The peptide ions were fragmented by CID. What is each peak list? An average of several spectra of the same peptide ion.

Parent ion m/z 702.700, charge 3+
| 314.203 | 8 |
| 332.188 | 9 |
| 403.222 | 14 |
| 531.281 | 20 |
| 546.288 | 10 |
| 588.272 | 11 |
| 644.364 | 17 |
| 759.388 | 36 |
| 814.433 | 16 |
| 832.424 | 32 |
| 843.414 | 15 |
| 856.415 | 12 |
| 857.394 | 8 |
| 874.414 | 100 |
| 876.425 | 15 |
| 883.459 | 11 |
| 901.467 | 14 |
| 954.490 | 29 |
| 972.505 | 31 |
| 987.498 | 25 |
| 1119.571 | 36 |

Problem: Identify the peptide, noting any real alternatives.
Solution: TSVYHILSAFIDDLQANAK
Reliability: 99%
Lower-ranked matches: none

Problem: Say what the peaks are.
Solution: {"y8": 874.414, "y7": 759.388, "b10": 1119.571, "b9": 972.505, "b9-H2O": 954.490, "y9": 987.498, "y5": 531.281, "y6": 644.364, "b7": 814.433, "b15-H2O++": 843.414, "y4": 403.222, "b8": 901.467, "y8-H2O": 856.415, "b8-H2O": 883.459, "b5": 588.272, "y3": 332.188, "y8-NH3": 857.394, "ILS internal": 314.203}

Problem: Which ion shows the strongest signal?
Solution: The ion at m/z 874.414 is y8, corresponding to the last 8 residues (DDLQANAK), charge 1+.